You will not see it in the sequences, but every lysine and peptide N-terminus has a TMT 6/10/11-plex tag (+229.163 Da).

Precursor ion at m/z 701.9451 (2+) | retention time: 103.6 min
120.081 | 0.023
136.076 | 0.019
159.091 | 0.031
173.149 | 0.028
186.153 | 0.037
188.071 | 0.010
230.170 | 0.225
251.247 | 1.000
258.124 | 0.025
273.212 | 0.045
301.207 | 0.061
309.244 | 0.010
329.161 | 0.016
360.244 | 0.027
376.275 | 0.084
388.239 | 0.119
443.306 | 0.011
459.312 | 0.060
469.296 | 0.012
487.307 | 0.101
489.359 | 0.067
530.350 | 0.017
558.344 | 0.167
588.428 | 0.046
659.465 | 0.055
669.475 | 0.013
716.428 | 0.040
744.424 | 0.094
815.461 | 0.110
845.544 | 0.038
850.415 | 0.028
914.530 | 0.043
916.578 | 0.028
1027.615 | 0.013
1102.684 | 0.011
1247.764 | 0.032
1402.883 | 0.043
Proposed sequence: ASVAWAVLK
Match confidence: 99%
Formula: C61[13C]8H113N13[15N]2O15; Calculated monoisotopic mass: 1401.8750 Da; Precursor mass error: +0.5 ppm; Intensity explained: 57%; Bonds covered: 8 of 8; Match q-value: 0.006
Peak assignments: 376.28: y1+; 489.36: y2+; 588.43: y3+; 659.47: y4+; 845.54: y5+; 916.58: y6+; 1102.68: y8+; 301.21: b1+; 388.24: b2+; 487.31: b3+; 558.34: b4+; 744.42: b5+; 815.46: b6+; 914.53: b7+; 1027.62: b8+; 469.30: b3-H2O+; 273.21: a1+; 360.24: a2+; 459.31: a3+; 530.35: a4+; 716.43: a5+; 1402.88: parent+; 258.12: internal AW; 329.16: internal AWA; 159.09: imm. W; 230.17: whole tag

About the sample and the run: Organism of origin: Homo sapiens. Protein digestion was performed with trypsin. For these measurements the instrument was Orbitrap Exploris 480.